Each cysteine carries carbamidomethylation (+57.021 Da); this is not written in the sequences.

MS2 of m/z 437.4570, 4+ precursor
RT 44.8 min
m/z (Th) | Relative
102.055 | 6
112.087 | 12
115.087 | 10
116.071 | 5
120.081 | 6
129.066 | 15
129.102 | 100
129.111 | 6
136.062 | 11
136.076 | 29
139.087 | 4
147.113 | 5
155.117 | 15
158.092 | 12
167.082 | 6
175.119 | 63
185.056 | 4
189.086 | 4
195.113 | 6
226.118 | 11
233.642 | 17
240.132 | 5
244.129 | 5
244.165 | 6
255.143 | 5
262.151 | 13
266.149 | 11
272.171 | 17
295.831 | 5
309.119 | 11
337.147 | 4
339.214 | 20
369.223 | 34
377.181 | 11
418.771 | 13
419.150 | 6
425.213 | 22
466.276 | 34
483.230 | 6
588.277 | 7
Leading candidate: QQS[+79.9663]IEDKEDKPPPR
Probability: 0.90
PTMs: phosphorylation on S3; Calculated monoisotopic mass: 1745.7985 Da; Intensity explained: 34%; Backbone bonds with an ion: 4 of 13; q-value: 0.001; Organism: Homo sapiens; Order not shown by the fragments: Q1-K10
Annotation:
ion	m/z
immonium E	102.055
immonium R-17	112.087
y1-17	158.092
y1	175.119
y4^2	233.642
y2-17	255.143
y2	272.171
y3	369.223
y4	466.276

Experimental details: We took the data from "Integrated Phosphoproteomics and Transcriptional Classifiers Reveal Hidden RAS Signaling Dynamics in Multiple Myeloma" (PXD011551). Species sampled: Homo sapiens. Phosphoproteomics of human multiple myeloma cell lines to study RAS-related signaling. Here two lines, MM.1S and AMO-1, are profiled in three biological replicates each, label-free. Sample details: health: multiple myeloma; strain: MM.1S; extract: phosphopeptide enrichment (Fe3+-IMAC). Enzyme used for proteolysis: trypsin. Instrument used: Q Exactive Plus. Fragmentation used: HCD.